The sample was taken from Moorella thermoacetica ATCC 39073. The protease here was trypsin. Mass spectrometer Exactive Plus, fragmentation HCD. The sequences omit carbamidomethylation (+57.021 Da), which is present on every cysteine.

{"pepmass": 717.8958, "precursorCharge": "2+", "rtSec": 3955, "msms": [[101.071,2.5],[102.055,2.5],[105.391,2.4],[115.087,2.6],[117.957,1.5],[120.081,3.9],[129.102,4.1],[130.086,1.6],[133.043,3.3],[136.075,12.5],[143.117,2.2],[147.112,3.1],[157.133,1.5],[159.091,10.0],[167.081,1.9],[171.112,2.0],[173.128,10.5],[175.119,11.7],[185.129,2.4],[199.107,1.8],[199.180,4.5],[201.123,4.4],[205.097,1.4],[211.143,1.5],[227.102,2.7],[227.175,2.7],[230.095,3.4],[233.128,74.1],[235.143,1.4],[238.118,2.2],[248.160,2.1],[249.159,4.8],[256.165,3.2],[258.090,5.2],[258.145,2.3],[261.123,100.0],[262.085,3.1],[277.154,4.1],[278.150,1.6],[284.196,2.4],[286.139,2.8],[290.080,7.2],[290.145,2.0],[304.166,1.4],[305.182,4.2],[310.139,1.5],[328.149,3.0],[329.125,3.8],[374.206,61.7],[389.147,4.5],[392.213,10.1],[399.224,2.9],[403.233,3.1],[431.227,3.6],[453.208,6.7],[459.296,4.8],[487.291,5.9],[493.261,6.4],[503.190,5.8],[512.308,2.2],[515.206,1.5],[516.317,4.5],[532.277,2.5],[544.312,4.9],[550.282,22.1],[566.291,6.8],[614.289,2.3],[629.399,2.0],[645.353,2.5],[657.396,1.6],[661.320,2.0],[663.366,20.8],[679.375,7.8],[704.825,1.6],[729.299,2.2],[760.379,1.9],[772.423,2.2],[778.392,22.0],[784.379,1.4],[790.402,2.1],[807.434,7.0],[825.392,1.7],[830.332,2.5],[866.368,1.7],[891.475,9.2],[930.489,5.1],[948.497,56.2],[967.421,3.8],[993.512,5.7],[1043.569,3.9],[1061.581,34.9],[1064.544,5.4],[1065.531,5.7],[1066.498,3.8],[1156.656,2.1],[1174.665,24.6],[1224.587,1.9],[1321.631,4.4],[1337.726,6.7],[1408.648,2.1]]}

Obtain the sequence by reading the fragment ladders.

The neutral mass of the precursor (m/z 717.8958, 2+) is 1433.777 Da.

With water plus a proton (19.018) as the starting point, the y ladder from the C-terminus reads:
y1 147.112: +128.094 = K
y2 248.160: +101.048 = T
y3 305.182: +57.022 = G
y4 392.213: +87.031 = S
y5 493.261: +101.048 = T
y6 550.282: +57.021 = G
y7 663.366: +113.084 = L/I
y8 778.392: +115.026 = D
y9 891.475: +113.083 = L/I
y10 948.497: +57.022 = G
y11 1061.581: +113.084 = L/I
y12 1174.665: +113.084 = L/I
y13 1337.726: +163.061 = Y
Step from the last y ion to MH+: 97.06 = P

From a start of one proton (1.007), the b ions read from the N-terminal end:
b2 261.123: +260.116 = possibly L/I + M(+15.99), or P + Y
b3 374.206: +113.083 = L/I
b4 487.291: +113.085 = L/I
b5 544.312: +57.021 = G
b6 657.396: +113.084 = L/I
b7 772.423: +115.027 = D
b? 1043.569: +271.146 = possibly D + R

The matched peptide reads PYLLGIDIGTSGTK and has a calculated mass of 1433.777 Da. The mass differences alone cannot distinguish L from I.

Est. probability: 99%
Peak identities: 129.102 -> y1-H2O, 130.086 -> y1-NH3, 136.075 -> imm. Y, 143.117 -> LG-CO internal, 147.112 -> y1, 171.112 -> LG internal, 199.180 -> LL-CO internal, 227.175 -> LL internal, 233.128 -> a2, 248.160 -> y2, 249.159 -> YL-CO internal, 261.123 -> b2, 277.154 -> YL internal, 284.196 -> LLG internal, 286.139 -> GID internal, 305.182 -> y3, 374.206 -> b3, 392.213 -> y4, 399.224 -> LGID internal, 459.296 -> a4, 487.291 -> b4, 493.261 -> y5, 516.317 -> a5, 544.312 -> b5, 550.282 -> y6, 629.399 -> a6, 645.353 -> y7-H2O, 657.396 -> b6, 663.366 -> y7, 760.379 -> y8-H2O, 772.423 -> b7, 778.392 -> y8, 891.475 -> y9, 930.489 -> y10-H2O, 948.497 -> y10, 1043.569 -> b10, 1061.581 -> y11, 1156.656 -> y12-H2O, 1174.665 -> y12, 1337.726 -> y13
Likely co-fragmented peptide: CEVNPETPCAWQLIYDR (3+, m/z 717.66): 175.119 -> y1, 290.080 -> b2, 290.145 -> y2, 389.147 -> b3, 453.208 -> y3, 503.190 -> b4, 566.291 -> y4, 679.375 -> y5, 807.434 -> y6, 830.332 -> b7, 993.512 -> y7, 1064.544 -> y8, 1224.587 -> y9, 1321.631 -> y10